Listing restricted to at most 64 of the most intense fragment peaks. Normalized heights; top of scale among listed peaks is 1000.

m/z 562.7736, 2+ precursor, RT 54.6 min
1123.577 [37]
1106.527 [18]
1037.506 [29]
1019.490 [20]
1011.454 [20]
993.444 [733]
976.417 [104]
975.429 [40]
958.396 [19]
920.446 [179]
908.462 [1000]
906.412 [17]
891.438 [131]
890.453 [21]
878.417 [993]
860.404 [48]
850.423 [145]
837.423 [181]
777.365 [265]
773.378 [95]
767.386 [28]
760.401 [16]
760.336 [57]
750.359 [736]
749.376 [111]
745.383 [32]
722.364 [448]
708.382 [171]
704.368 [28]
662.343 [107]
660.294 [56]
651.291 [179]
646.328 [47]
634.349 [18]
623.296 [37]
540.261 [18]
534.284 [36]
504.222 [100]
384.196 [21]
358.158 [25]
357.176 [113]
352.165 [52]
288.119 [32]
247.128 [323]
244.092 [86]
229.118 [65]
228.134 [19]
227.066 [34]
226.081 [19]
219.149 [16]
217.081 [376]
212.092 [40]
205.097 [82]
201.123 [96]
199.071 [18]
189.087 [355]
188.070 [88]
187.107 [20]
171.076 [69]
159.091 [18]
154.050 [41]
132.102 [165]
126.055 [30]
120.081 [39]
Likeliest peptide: SEAESRIFW (confidence 99%)
Molecular formula: C51H73N13O16
Monoisotopic mass: 1123.5298 Da
Intensity explained: 34%
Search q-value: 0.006
Precursor neutral mass: 1123.533 Da
Stretches of unproven order: S5-R6
Peak assignments: [(908.46, "y7"), (217.08, "b2"), (189.09, "a2"), (837.42, "y6"), (920.45, "b8"), (708.38, "y5"), (891.44, "y7-NH3"), (773.38, "b7"), (205.10, "y1"), (660.29, "b6"), (352.17, "y2"), (120.08, "immonium F"), (745.38, "a7"), (288.12, "b3"), (1037.51, "y8"), (890.45, "y7-H2O"), (1019.49, "y8-H2O"), (199.07, "b2-H2O"), (159.09, "immonium W")]
Likely interfering peptide: SEMRFVQDL (2+, m/z 562.77): y1 132.10, y2 247.13, b4 504.22, b5 651.29, b6 750.36, b7 878.42, b8 993.44

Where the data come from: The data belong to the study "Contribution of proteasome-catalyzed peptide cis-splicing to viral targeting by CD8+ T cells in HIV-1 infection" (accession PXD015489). The biological source of the sample is Homo sapiens. The study asks whether proteasome-catalyzed peptide cis-splicing generates HLA class I-bound HIV-1 epitopes on infected cells. HLA-I peptides were immunoprecipitated from HIV-1-infected and uninfected human cell lines (C8166 T cells and CD4.221 single HLA allele transfectants) and sequenced de novo by LC-MS/MS to find spliced viral peptides. Sample conditions: strain: C8166; material: T cell line cells; treatment: HIV-1 IIIB infection; extract: HLA class I-bound peptides (W6/32 immunoprecipitation). No digest: the peptides were measured without adding a protease. Recorded on Orbitrap Fusion Lumos.